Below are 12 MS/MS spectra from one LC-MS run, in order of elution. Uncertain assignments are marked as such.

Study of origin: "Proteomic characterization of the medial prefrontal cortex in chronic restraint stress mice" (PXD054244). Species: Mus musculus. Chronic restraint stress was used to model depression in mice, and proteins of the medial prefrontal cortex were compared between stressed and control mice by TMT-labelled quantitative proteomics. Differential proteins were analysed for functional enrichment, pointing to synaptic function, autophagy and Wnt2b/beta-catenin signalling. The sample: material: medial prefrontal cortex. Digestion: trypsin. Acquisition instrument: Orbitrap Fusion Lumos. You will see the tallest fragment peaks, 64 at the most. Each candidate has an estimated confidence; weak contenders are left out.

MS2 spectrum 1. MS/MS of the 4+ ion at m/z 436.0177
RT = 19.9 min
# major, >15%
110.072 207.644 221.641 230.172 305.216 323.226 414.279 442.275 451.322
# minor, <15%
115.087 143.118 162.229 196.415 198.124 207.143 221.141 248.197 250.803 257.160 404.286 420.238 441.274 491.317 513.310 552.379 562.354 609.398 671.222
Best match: (tmtpro)-HAGSLINHRK(tmtpro)
Chance of being right: 85%
Modified residues: a TMTpro tag on the N-terminus and a TMTpro tag on K10
Species: Mus musculus
Residues whose order the peaks leave open: G3-R9
Fragment assignments:
| m/z | ion |
|---|---|
| 110.072 | immonium H |
| 221.641 | b1^2 |
| 442.275 | b1 |
| 305.216 | intact tag |
| 451.322 | y1 |
| 414.279 | a1 |
| 513.310 | b2 |
| 257.160 | b2^2 |

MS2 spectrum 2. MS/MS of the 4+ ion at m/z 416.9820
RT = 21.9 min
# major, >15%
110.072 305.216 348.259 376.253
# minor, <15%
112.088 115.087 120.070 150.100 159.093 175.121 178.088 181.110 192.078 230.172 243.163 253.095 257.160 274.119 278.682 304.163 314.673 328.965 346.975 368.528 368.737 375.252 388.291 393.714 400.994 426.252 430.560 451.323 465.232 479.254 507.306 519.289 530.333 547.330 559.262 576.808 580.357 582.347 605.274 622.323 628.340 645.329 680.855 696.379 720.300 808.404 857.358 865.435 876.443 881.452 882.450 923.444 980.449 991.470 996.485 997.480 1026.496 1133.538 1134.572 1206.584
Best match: (tmtpro)-AHDWDREK(tmtpro)
Chance of being right: 99%
Modified residues: a TMTpro tag on the N-terminus and a TMTpro tag on K8
Species: Mus musculus
Residues whose order the peaks leave open: none
Fragment assignments:
| m/z | ion |
|---|---|
| 110.072 | immonium H |
| 376.253 | b1 |
| 305.216 | intact tag |
| 348.259 | a1 |
| 257.160 | b2^2 |
| 576.808 | y6^2 |
| 519.289 | y5^2 |
| 314.673 | b3^2 |
| 159.093 | immonium W |
| 253.095 | int(HD) |
| 451.323 | y1 |
| 628.340 | b3 |
| 580.357 | y2 |
| 645.329 | y7^2 |
| 368.737 | y3^2 |
| 465.232 | b5^2 |
| 426.252 | y4^2 |
| 112.088 | immonium R-NH3 |
| 430.560 | y7^3 |

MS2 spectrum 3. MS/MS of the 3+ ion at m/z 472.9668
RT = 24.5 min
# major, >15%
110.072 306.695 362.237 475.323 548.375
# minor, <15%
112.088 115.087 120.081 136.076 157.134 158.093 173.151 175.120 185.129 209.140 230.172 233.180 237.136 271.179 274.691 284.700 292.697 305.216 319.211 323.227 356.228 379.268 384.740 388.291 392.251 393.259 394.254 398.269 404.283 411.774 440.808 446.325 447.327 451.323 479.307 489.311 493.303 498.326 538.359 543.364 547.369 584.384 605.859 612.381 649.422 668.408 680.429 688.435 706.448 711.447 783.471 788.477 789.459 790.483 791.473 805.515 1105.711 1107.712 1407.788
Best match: (tmtpro)-GLHVGTPK(tmtpro)
Chance of being right: 99%
Modified residues: a TMTpro tag on the N-terminus and a TMTpro tag on K8
Species: Mus musculus
Residues whose order the peaks leave open: none
Fragment assignments:
| m/z | ion |
|---|---|
| 110.072 | immonium H |
| 475.323 | b2 |
| 548.375 | y2 |
| 306.695 | b3^2 |
| 362.237 | b1 |
| 447.327 | a2 |
| 451.323 | y1 |
| 612.381 | b3 |
| 305.216 | intact tag |
| 584.384 | a3 |
| 706.448 | y4 |
| 274.691 | y2^2 |
| 688.435 | y4-H2O |
| 384.740 | b5^2 |
| 356.228 | b4^2 |
| 209.140 | int(HV-CO) |
| 237.136 | int(HV) |
| 711.447 | b4 |
| 394.254 | y5-H2O^2 |
| 805.515 | y5 |
| 649.422 | y3 |

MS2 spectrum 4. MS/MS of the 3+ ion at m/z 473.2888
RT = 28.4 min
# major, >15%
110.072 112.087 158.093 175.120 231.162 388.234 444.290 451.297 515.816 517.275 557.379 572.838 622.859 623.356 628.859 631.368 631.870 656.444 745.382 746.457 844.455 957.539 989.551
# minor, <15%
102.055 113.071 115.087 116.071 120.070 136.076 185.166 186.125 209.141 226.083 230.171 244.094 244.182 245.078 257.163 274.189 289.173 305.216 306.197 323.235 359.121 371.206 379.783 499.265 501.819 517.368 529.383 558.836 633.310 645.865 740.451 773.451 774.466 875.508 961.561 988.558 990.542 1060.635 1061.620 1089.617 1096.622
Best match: (tmtpro)-RLVLDENVR
Chance of being right: 99%
Modified residues: a TMTpro tag on the N-terminus
Species: Mus musculus
Residues whose order the peaks leave open: L4-D5
Fragment assignments:
| m/z | ion |
|---|---|
| 175.120 | y1 |
| 517.275 | y4 |
| 745.382 | y6 |
| 957.539 | y8 |
| 451.297 | b5^2 |
| 557.379 | b2-NH3 |
| 844.455 | y7 |
| 572.838 | b7^2 |
| 388.234 | y3 |
| 112.087 | immonium R-NH3 |
| 515.816 | b6^2 |
| 158.093 | y1-NH3 |
| 656.444 | b3-NH3 |
| 231.162 | b1^2 |
| 102.055 | immonium E |
| 371.206 | y3-NH3 |
| 305.216 | intact tag |
| 257.163 | y2-NH3 |
| 274.189 | y2 |
| 499.265 | y4-H2O |
| 245.078 | int(DE) |
| 226.083 | int(EN-H2O) |
| 244.094 | int(EN) |
| 359.121 | int(DEN) |

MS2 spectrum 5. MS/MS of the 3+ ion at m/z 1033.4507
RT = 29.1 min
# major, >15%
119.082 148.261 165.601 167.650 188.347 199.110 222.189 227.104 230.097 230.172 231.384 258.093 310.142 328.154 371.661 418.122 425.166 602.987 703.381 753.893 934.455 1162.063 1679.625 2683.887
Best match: (ac)-MDPETC(cam)PC(cam)PTGGSC(cam)TC(cam)SDK(tmtpro)C(cam)K(tmtpro)
Chance of being right: 60%
Fragment assignments:
| m/z | ion |
|---|---|
| 934.455 | y11^2 |
| 703.381 | y6^2 |
| 1162.063 | y15^2 |
| 753.893 | y7^2 |

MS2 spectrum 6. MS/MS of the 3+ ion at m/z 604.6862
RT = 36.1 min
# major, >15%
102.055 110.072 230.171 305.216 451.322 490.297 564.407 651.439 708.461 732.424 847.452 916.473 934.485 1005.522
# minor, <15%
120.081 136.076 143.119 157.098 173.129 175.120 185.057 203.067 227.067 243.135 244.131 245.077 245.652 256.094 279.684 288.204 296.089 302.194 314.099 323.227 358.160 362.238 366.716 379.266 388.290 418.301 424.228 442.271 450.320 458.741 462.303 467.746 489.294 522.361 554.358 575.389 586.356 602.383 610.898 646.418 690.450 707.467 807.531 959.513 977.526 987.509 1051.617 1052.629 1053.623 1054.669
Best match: (tmtpro)-GQLEDSAVGSLK(tmtpro)
Chance of being right: 99%
Modified residues: a TMTpro tag on the N-terminus and a TMTpro tag on K12
Species: Mus musculus
Residues whose order the peaks leave open: L3-E4
Fragment assignments:
| m/z | ion |
|---|---|
| 490.297 | b2 |
| 451.322 | y1 |
| 708.461 | y4 |
| 916.473 | b6-H2O |
| 847.452 | b5 |
| 732.424 | b4 |
| 102.055 | immonium E |
| 1005.522 | b7 |
| 934.485 | b6 |
| 564.407 | y2 |
| 651.439 | y3 |
| 305.216 | intact tag |
| 586.356 | b3-NH3 |
| 362.238 | b1 |
| 807.531 | y5 |
| 690.450 | y4-H2O |
| 575.389 | a3 |
| 987.509 | b7-H2O |
| 243.135 | int(LE) |
| 977.526 | a7 |
| 227.067 | int(ED-H2O) |
| 185.057 | int(DS-H2O) |
| 245.077 | int(ED) |
| 462.303 | a2 |
| 203.067 | int(DS) |
| 358.160 | int(LED) |
| 157.098 | int(VG) |
| 244.131 | int(VGS) |

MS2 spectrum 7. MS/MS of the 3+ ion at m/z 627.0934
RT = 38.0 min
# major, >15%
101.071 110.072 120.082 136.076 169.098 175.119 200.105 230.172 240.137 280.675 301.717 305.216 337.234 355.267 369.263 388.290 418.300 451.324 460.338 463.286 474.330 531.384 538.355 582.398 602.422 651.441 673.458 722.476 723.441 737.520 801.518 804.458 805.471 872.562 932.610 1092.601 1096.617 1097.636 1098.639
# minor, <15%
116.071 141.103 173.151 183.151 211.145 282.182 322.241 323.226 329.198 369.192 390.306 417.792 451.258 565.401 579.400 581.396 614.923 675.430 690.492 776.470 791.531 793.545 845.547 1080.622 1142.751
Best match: (tmtpro)-K(tmtpro)PLPLALSK(tmtpro)
Chance of being right: 99%
Modified residues: a TMTpro tag on the N-terminus, a TMTpro tag on K1 and a TMTpro tag on K9
Species: Mus musculus
Residues whose order the peaks leave open: P4-L5
Fragment assignments:
| m/z | ion |
|---|---|
| 451.324 | y1 |
| 474.330 | b3^2 |
| 305.216 | intact tag |
| 538.355 | y2 |
| 932.610 | y6 |
| 737.520 | b1 |
| 651.441 | y3 |
| 369.263 | b1^2 |
| 722.476 | y4 |
| 614.923 | b6^2 |
| 417.792 | b2^2 |
| 579.400 | b5^2 |
| 1142.751 | y8 |

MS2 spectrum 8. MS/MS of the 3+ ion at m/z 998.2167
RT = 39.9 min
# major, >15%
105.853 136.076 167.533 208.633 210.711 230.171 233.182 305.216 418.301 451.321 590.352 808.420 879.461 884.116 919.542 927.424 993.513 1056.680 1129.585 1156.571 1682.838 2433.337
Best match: (tmtpro)-LGDSMANYPQGLDDK(tmtpro)TNIK(tmtpro)
Chance of being right: 90%
Modified residues: a TMTpro tag on the N-terminus, a TMTpro tag on K15 and a TMTpro tag on K19
Species: Mus musculus
Residues whose order the peaks leave open: G2-D3, S4-M5, P9-I18
Fragment assignments:
| m/z | ion |
|---|---|
| 993.513 | b7 |
| 590.352 | b3 |
| 418.301 | b1 |
| 451.321 | y1 |
| 808.420 | b5 |
| 879.461 | b6 |
| 305.216 | intact tag |
| 1156.571 | b8 |
| 136.076 | immonium Y |

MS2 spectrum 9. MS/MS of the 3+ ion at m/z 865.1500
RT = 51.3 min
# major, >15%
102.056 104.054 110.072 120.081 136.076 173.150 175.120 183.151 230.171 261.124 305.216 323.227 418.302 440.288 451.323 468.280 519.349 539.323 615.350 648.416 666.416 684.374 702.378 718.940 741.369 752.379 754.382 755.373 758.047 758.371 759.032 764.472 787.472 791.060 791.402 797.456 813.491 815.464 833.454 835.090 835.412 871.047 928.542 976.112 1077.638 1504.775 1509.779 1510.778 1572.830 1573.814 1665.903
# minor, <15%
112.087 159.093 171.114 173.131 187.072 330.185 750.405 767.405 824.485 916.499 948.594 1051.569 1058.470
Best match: (tmtpro)-YFSLIPTGFADENINK(tmtpro)R
Chance of being right: 99%
Modified residues: a TMTpro tag on the N-terminus and a TMTpro tag on K16
Species: Mus musculus
Residues whose order the peaks leave open: P6-D11, N13-K16
Fragment assignments:
| m/z | ion |
|---|---|
| 120.081 | immonium F |
| 815.464 | b4 |
| 702.378 | b3 |
| 136.076 | immonium Y |
| 1665.903 | y12 |
| 468.280 | b1 |
| 305.216 | intact tag |
| 928.542 | b5 |
| 175.120 | y1 |
| 833.454 | y12^2 |
| 787.472 | a4 |
| 615.350 | b2 |
| 684.374 | b3-H2O |
| 1077.638 | y6 |
| 797.456 | b4-H2O |
| 102.056 | immonium E |
| 440.288 | a1 |
| 539.323 | y6^2 |
| 948.594 | y5 |
| 112.087 | immonium R-NH3 |

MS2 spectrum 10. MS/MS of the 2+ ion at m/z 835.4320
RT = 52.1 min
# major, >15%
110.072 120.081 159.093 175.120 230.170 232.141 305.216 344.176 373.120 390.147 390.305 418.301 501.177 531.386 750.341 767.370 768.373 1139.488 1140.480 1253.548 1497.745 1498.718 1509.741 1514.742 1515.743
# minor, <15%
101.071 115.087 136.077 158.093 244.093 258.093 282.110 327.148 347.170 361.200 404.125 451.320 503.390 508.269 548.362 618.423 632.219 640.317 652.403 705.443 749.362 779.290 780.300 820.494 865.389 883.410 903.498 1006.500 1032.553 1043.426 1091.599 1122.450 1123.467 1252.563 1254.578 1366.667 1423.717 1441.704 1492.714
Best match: (tmtpro)-LLPC(cam)DQMFWR
Chance of being right: 99%
Modified residues: a TMTpro tag on the N-terminus and carbamidomethylation on C4
Species: Mus musculus
Residues whose order the peaks leave open: P3-D5, Q6-M7
Fragment assignments:
| m/z | ion |
|---|---|
| 418.301 | b1 |
| 767.370 | y5 |
| 175.120 | y1 |
| 531.386 | b2 |
| 390.305 | a1 |
| 501.177 | int(PC(cam)DQ) |
| 305.216 | intact tag |
| 120.081 | immonium F |
| 373.120 | int(PC(cam)D) |
| 159.093 | immonium W |
| 750.341 | y5-NH3 |
| 1139.488 | y8 |
| 344.176 | y2-NH3 |
| 632.219 | int(PC(cam)DQM) |
| 158.093 | y1-NH3 |
| 903.498 | b5 |
| 361.200 | y2 |
| 404.125 | int(C(cam)DQ) |
| 508.269 | y3 |
| 503.390 | a2 |
| 101.071 | immonium Q |
| 779.290 | int(PC(cam)DQMF) |
| 1252.563 | y9 |
| 1122.450 | y8-NH3 |

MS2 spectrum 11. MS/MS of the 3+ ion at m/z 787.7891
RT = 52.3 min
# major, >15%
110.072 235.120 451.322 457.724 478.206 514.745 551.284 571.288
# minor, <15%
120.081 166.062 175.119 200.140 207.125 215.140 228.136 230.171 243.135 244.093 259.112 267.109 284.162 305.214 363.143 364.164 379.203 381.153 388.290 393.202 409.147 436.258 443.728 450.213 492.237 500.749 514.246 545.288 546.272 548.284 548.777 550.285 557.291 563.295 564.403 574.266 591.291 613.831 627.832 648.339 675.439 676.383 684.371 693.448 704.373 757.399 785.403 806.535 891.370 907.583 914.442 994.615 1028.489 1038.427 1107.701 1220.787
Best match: (tmtpro)-MDPHENILLSTLEIK(tmtpro)
Chance of being right: 99%
Modified residues: a TMTpro tag on the N-terminus and a TMTpro tag on K15
Species: Mus musculus
Residues whose order the peaks leave open: none
Fragment assignments:
| m/z | ion |
|---|---|
| 551.284 | b2 |
| 514.745 | b6^2 |
| 451.322 | y1 |
| 478.206 | int(PHEN) |
| 235.120 | int(PH) |
| 571.288 | b7^2 |
| 457.724 | b5^2 |
| 110.072 | immonium H |
| 564.403 | y2 |
| 693.448 | y3 |
| 393.202 | b4^2 |
| 591.291 | int(PHENI) |
| 648.339 | b3 |
| 994.615 | y6 |
| 627.832 | b8^2 |
| 364.164 | int(PHE) |
| 806.535 | y4 |
| 704.373 | int(PHENIL) |
| 907.583 | y5 |
| 305.214 | intact tag |
| 436.258 | b1 |
| 785.403 | b4 |
| 207.125 | int(PH-CO) |
| 1107.701 | y7 |
| 675.439 | y3-H2O |
| 684.371 | b9^2 |
| 1028.489 | b6 |
| 244.093 | int(EN) |
| 381.153 | int(HEN) |
| 914.442 | b5 |
| 1220.787 | y8 |
| 267.109 | int(HE) |
| 757.399 | a4 |
| 228.136 | int(NI) |
| 363.143 | int(HEN-H2O) |
| 215.140 | int(TL) |
| 243.135 | int(LE) |
| 200.140 | int(NI-CO) |

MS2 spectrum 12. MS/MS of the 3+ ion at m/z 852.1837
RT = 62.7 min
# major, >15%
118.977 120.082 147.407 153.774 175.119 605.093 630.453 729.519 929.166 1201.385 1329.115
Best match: (tmtpro)-VIIVSQDLVEVEVLQLQAVR
Chance of being right: 60%
Fragment assignments:
| m/z | ion |
|---|---|
| 630.453 | b3 |
| 729.519 | b4 |
| 175.119 | y1 |